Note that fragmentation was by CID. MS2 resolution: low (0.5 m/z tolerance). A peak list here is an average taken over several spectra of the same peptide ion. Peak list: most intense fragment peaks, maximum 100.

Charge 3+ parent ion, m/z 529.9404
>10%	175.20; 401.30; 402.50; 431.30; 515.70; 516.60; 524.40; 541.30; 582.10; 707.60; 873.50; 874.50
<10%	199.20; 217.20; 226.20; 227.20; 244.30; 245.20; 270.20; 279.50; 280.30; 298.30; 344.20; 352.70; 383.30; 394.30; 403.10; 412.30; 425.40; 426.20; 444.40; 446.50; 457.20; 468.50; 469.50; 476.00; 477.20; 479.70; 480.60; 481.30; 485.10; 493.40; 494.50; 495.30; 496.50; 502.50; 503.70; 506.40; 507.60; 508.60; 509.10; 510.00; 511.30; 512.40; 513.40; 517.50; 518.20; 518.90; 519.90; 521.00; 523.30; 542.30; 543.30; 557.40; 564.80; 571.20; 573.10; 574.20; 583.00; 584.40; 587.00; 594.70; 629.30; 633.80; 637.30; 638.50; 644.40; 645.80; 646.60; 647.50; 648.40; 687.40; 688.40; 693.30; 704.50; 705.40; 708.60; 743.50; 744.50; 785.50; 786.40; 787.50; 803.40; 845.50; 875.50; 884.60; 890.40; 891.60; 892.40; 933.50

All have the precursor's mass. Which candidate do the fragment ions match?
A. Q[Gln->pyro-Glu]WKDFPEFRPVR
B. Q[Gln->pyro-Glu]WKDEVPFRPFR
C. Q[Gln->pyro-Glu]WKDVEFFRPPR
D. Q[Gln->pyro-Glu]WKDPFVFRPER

D

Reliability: 99%
Ions assigned:
y9++ 582.10
b4 541.30
y1 175.20
y10+++ 431.30
y3 401.30
b11++ 707.60
y10++ 645.80
y6-NH3 786.40
b4 M+1 542.30
b4-H2O 523.30
y7++ 476.00
y6-NH3 M+1 787.50
a2 270.20
y5 704.50
y6 803.40
b2 298.30
y5 M+1 705.40